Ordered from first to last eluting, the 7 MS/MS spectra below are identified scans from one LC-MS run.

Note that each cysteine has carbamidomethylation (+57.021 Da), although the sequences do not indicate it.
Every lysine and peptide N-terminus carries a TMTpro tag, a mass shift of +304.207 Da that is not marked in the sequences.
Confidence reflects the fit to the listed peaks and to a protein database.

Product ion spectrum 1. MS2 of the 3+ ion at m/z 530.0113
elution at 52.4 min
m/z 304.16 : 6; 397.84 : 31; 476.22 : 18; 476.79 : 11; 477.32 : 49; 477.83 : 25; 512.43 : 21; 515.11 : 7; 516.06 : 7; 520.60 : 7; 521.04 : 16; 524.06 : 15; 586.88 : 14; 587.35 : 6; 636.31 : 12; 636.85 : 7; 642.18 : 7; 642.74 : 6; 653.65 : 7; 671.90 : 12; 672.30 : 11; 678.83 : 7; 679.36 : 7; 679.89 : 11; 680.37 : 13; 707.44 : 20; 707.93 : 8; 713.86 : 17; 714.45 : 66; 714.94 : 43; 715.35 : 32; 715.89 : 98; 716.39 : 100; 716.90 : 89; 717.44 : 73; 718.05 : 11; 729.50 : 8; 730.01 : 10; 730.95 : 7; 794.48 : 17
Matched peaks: b6 2+ (586.88), b7 2+ +V (636.31), b8 2+ +A (671.90), b9 2+ +A (707.44), y7-NH3 (680.37), y8 2+ or b2 2+ (397.84), y8 or b2 (794.48), prec-H2O 3+ (524.06)
Possible sequences:
1. GKPPLAVAAR	high
Protein's organism: Streptomyces formicae

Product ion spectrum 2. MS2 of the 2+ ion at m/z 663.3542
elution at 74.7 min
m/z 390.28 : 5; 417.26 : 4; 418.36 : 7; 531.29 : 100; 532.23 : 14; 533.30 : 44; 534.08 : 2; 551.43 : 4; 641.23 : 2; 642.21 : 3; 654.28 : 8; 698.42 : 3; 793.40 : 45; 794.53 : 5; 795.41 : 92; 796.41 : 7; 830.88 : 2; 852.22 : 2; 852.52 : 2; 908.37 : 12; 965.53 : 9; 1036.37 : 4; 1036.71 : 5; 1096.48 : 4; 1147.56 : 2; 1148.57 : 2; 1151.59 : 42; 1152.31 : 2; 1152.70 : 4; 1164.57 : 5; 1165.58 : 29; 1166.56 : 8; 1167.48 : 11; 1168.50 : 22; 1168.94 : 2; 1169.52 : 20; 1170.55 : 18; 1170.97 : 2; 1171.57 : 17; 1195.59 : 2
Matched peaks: y5 (531.29), y7 +FD (793.40), y8 +D (908.37), b1 +I (418.36), b2 +D (533.30), b4 +FD (795.41), b5 +G (852.52), b6 +L (965.53), b7 +A (1036.71), b8 +D (1151.59), a1 (390.28), prec-H2O 2+ (654.28), y5 M+1 (532.23), y7 M+1 (794.53), b4 M+1 (796.41)
Possible sequences:
1. IDFDGLADR	very high
Protein's organism: Streptomyces formicae

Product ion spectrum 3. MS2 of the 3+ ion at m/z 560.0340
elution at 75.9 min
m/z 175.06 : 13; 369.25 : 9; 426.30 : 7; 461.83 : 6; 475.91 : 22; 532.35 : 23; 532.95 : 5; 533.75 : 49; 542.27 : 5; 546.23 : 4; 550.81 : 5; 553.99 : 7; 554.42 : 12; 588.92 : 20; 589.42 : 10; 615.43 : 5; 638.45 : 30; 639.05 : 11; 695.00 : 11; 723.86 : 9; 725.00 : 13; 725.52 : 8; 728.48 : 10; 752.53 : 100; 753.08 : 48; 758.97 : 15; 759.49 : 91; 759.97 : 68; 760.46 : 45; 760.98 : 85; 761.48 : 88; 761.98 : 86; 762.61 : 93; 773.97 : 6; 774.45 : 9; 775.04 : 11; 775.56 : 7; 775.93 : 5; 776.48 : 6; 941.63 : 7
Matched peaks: y1 +R (175.06), y5 (615.43), y6 +L (728.48), y8 +NV (941.63), b1 2+ +K (369.25), b2 2+ +N (426.30), b3 2+ +V (475.91), b4 2+ +L (532.35), b5 2+ +L (588.92), b6 2+ +V (638.45), b7 2+ +I (695.00), b8 2+ +D (752.53), prec-H2O 3+ (554.42)
Possible sequences:
1. KNVLLVIDR	very high
Protein's organism: Streptomyces formicae

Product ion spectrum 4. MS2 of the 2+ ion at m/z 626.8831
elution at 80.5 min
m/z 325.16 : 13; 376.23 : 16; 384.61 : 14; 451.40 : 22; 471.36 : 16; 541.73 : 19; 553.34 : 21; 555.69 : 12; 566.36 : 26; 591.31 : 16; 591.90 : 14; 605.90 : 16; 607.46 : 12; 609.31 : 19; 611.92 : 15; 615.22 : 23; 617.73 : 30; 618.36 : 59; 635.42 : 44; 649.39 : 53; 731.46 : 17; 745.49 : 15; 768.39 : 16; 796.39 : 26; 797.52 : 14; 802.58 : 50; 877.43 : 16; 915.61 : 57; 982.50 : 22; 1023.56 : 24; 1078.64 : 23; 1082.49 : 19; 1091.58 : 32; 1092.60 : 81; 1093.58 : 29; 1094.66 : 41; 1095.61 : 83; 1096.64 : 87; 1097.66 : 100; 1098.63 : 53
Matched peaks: y3 +LYR (451.40), y5 +LA (635.42), y7 +LE (877.43), b1 +A (376.23), b4 +LEL (731.46), b5 +A (802.58), b6 +L (915.61), b7 +Y (1078.64), b2-H2O (471.36), prec-H2O 2+ (617.73)
Possible sequences:
1. ALELALYR	very high
Protein's organism: Streptomyces formicae

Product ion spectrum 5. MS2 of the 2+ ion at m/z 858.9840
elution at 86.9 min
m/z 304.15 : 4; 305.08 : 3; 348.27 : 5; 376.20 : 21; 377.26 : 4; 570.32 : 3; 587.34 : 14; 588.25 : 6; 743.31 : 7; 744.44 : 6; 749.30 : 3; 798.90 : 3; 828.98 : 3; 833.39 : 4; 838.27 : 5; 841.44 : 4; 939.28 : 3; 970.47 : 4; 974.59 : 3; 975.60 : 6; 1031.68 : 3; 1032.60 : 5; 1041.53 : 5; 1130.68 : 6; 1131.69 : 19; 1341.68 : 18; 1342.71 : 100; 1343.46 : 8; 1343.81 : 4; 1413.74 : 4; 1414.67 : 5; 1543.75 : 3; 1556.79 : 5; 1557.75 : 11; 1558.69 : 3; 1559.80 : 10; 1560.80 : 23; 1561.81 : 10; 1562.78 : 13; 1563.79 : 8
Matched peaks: y2 +ER (304.15), y5 +PGE (587.34), y7 +GV (743.31), y13 (1341.68), b1 +A (376.20), b7 (974.59), b8 +G (1031.68), b9 +V (1130.68), b12 +PGE (1413.74), y5-NH3 (570.32), a1 (348.27), a6 (833.39), b1 M+1 (377.26), y5 M+1 (588.25)
Possible sequences:
1. APGFALLGVPGEER	high
Protein's organism: Streptomyces formicae

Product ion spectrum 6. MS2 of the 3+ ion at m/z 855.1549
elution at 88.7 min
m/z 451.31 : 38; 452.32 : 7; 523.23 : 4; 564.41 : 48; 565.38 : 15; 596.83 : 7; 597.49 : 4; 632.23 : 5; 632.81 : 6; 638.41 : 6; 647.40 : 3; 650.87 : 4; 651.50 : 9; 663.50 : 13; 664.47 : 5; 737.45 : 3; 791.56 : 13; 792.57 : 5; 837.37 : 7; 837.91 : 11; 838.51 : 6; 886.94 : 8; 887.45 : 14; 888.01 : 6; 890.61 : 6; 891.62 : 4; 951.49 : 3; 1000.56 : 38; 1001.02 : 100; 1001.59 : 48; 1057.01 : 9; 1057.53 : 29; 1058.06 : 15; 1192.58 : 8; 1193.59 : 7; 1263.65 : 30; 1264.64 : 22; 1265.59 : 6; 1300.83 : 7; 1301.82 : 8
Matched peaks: y1 +K (451.31), y2 +L (564.41), y3 +V (663.50), y4 +Q (791.56), y5 +V (890.61), y9 (1300.83), y9 2+ (650.87), b3 +QTI (647.40), b8 (1192.58), b9 +A (1263.65), b13 2+ (837.91), b14 2+ +V (886.94), b16 2+ +QV (1001.02), b17 2+ or y17-H2O 2+ (1057.01), y1 M+1 (452.32), y2 M+1 (565.38), y3 M+1 (664.47), y4 M+1 (792.57), y5 M+1 (891.62), b8 M+1 (1193.59), b9 M+1 (1264.64)
Possible sequences:
1. QTIEESAEAPVDVVQVLK	high
Protein's organism: Streptomyces formicae

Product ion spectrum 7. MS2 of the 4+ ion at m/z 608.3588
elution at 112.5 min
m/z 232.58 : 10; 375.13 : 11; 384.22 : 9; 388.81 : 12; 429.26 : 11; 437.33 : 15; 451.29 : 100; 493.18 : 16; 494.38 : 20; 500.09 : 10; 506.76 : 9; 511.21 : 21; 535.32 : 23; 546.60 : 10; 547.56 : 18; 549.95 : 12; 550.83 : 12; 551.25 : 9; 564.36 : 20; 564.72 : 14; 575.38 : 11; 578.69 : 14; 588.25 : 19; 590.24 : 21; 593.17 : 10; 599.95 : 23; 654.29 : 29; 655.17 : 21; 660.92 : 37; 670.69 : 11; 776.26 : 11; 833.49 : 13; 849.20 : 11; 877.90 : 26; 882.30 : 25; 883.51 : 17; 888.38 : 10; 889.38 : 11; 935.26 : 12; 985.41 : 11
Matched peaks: y1 +K (451.29), y2 +L (564.36), b3 +DAY (654.29), b5 +LD (882.30), b8 2+ +PIS (590.24), b13 2+ (877.90), y9-H2O 2+ (660.92)
Possible sequences:
1. DAYLDPISYLQVALLK	high
Protein's organism: Streptomyces formicae

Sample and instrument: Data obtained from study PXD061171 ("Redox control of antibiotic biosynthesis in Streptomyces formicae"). The sample under study is from Streptomyces formicae. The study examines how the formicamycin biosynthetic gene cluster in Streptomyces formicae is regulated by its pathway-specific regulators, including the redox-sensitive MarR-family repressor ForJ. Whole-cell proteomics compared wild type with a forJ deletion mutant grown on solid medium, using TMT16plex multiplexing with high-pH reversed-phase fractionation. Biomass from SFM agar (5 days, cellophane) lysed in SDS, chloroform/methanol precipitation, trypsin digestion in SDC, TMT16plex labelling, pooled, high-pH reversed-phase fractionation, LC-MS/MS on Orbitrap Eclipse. The sample: material: whole-cell biomass; medium: SFM agar; time: 5 days growth. Digestion protease: trypsin. Acquisition details: instrument Orbitrap Eclipse, fragmentation CID. MS2 resolution: low (0.5 m/z tolerance).